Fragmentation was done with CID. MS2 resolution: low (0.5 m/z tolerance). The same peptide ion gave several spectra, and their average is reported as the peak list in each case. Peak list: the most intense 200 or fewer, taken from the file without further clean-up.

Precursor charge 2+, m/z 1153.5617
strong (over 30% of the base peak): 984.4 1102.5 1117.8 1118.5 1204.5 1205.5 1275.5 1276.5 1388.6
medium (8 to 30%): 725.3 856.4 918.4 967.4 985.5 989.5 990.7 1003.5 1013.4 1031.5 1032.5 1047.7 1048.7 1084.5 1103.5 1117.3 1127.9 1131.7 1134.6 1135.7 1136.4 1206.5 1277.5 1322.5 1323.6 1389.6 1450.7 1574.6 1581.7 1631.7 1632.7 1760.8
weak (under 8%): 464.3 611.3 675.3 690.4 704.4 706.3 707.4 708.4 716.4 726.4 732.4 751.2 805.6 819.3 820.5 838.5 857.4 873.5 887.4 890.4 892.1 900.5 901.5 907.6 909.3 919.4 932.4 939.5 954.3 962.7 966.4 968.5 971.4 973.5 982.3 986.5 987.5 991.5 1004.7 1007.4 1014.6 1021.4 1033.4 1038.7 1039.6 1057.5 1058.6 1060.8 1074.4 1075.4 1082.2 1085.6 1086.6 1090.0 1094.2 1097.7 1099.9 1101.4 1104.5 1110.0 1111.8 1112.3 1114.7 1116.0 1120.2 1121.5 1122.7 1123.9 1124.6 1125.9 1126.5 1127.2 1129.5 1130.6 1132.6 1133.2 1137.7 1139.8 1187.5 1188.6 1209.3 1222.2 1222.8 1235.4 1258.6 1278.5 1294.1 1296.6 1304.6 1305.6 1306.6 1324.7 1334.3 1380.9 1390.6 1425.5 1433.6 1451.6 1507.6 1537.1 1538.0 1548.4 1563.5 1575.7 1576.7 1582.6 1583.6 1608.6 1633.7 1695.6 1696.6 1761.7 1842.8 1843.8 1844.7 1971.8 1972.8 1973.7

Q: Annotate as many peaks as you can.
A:
m/z 464.3: y4
m/z 611.3: y5
m/z 725.3: y6
m/z 856.4: y7
m/z 984.4: y8
m/z 1204.5: y10
m/z 1275.5: y11
m/z 1388.6: y12
m/z 1574.6: y13
m/z 1631.7: y14
m/z 1760.8: y15
m/z 1047.7: y18^2
m/z 675.3: b6
m/z 732.4: b7
m/z 918.4: b8
m/z 1031.5: b9
m/z 1102.5: b10
m/z 1322.5: b12
m/z 1450.7: b13
m/z 1581.7: b14
m/z 1842.8: b16
m/z 1971.8: b17
m/z 966.4: y8-18
m/z 967.4: y8-17
m/z 1129.5: y9-18
m/z 1187.5: y10-17
m/z 900.5: b8-18
m/z 1013.4: b9-18
m/z 1084.5: b10-18
m/z 1304.6: b12-18
m/z 1433.6: b13-17
m/z 704.4: a7
m/z 890.4: a8
m/z 1003.5: a9
m/z 726.4: y6 13C
m/z 857.4: y7 13C
m/z 901.5: b8-18 13C
m/z 919.4: b8 13C
m/z 968.5: y8-17 13C
m/z 985.5: y8 13C
m/z 1014.6: b9-18 13C
m/z 1032.5: b9 13C
m/z 1085.6: b10-18 13C
m/z 1103.5: b10 13C
m/z 1188.6: y10-17 13C
m/z 1205.5: y10 13C
m/z 1276.5: y11 13C
m/z 1305.6: b12-18 13C
m/z 1323.6: b12 13C
m/z 1389.6: y12 13C
m/z 1451.6: b13 13C
m/z 1575.7: y13 13C
m/z 1582.6: b14 13C
m/z 1632.7: y14 13C
m/z 1761.7: y15 13C
m/z 1843.8: b16 13C
m/z 1972.8: b17 13C

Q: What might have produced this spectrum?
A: LVLGYEGWLAGYQMNFETSK [0.99]

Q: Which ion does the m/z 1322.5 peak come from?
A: You are looking at b12 at m/z 1322.5, which corresponds to the first 12 residues (LVLGYEGWLAGY), charge 1+.

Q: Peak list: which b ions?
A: b6, b7, b8, b9, b10, b12, b13, b14, b16 and b17.

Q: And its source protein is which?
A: Non-selective voltage-gated ion channel VDAC1 (Vdac1, Q9Z2L0), residues 142 to 161.

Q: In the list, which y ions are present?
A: y4, y5, y6, y7, y8, y10, y11, y12, y13, y14, y15 and y18.